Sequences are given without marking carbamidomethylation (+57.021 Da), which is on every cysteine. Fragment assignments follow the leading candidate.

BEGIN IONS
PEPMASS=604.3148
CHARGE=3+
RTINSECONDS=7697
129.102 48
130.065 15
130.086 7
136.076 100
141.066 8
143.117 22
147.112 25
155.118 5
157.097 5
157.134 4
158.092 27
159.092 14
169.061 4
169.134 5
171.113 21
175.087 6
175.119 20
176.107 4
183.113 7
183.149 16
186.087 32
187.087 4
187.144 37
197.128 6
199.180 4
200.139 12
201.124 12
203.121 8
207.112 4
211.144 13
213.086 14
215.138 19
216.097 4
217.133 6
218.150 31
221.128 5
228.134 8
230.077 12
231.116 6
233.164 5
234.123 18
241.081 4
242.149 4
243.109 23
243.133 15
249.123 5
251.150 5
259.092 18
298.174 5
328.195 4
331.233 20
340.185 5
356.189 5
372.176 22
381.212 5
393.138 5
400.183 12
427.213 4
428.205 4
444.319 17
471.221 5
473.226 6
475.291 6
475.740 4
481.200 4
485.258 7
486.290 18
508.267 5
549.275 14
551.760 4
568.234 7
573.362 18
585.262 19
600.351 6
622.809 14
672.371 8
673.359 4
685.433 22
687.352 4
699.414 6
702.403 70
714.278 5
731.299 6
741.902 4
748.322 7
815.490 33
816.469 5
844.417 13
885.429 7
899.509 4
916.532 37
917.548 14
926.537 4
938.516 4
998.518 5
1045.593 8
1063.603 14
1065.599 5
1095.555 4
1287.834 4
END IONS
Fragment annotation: y1-H2O 129.102, y1-NH3 130.086, imm. Y 136.076, internal GI-CO 143.117, y1 147.112, a2 158.092, b2-NH3 169.061, internal GI 171.113, b2 186.087, internal TI-CO 187.144, internal TI-H2O 197.128, y2-H2O 200.139, y2-NH3 201.124, internal TI 215.138, y2 218.150, internal FT-CO 221.128, internal IN 228.134, internal ND 230.077, internal EE-H2O 241.081, internal AGI 242.149, b3 243.109, internal IE 243.133, internal FT 249.123, internal EE 259.092, a4 328.195, y3 331.233, b4 356.189, internal IEE 372.176, internal NDY 393.138, internal GIND 400.183, y4 444.319, internal TIEE 473.226, internal IEEL 485.258, b6-NH3 568.234, y5 573.362, b6 585.262, y6 702.403, b7-NH3 731.299, b7 748.322, y7 815.490, y8-NH3 899.509, y8 916.532, y9-H2O 1045.593, y9 1063.603
Putative peptide: NAGINDYFTIEELIAK
How sure: secure
Other possibilities: -
Modified residues: none; Elemental formula: C82H127N19O27; Error: +4.2 ppm; Intensity explained: 66%; Bond coverage: 13 of 15; Neutral mass: 1809.923 Da; Order not fixed by the main ion series: N1-A2, N5-D6

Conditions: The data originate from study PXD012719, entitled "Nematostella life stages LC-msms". Sample organism: Nematostella vectensis. Protein cleavage by trypsin. Instrument = Q Exactive; fragmentation = HCD.